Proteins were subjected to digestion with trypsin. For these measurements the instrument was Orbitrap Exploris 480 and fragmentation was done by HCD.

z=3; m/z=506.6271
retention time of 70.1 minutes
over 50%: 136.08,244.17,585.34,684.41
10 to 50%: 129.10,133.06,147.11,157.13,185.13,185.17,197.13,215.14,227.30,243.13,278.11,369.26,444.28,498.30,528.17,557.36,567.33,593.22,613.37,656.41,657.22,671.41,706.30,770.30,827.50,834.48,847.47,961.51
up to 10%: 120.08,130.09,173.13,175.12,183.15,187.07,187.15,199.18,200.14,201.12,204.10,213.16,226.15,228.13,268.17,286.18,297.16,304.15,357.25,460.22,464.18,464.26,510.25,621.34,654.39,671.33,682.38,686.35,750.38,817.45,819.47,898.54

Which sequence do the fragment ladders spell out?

The precursor appears at m/z 506.6271 with charge 3+; its neutral mass is 1516.859 Da.

In the y series, reading runs from the C-terminus and begins at water plus a proton (19.018):
y1 147.11: +128.09 = K
y2 244.17: +97.06 = P
y3 357.25: +113.08 = L/I
y4 444.28: +87.03 = S
y5 557.36: +113.08 = L/I
y6 671.41: +114.05 = N
y7 834.48: +163.07 = Y
From the last y ion to the whole peptide (MH+): 683.39 = residues left unassigned

b ladder (N-terminus first), start = proton (1.007):
b(n) 369.26: +368.25 = residues left unassigned
b(n) 498.30: +129.04 = E
b(n) 585.34: +87.04 = S
b(n) 684.41: +99.07 = V
b(n) 847.47: +163.06 = Y
b(n) 961.51: +114.04 = N

Sequence with mass gaps: <368.25>ESVYNLSLPK. I and L are not distinguished.

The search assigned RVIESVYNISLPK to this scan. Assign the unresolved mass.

The gap of 368.25 is RVI, calculated 368.254.
Calculated mass 1516.861 Da; observed 1516.859 Da.

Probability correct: 99%
Labelled peaks: imm(Y) 136.08; y2 244.17; b5 585.34; b6 684.41; a6 656.41; b5-H2O 567.33; int(IE-CO) 215.14; y6 671.41; y1-H2O 129.10; y7 834.48; y1 147.11; y4 444.28; b4 498.30; int(YN) 278.11; int(IE) 243.13; y5 557.36; b3 369.26; int(VI-CO) 185.17; b8 961.51; b7 847.47; int(IS) 201.12; y1-NH3 130.09; b2-NH3++ 120.08; y3 357.25; int(IS-CO) 173.13; y2-H2O 226.15; int(NI) 228.13; int(VI) 213.16; y6-NH3 654.39; y7-NH3 817.45; a7 819.47; int(NI-CO) 200.14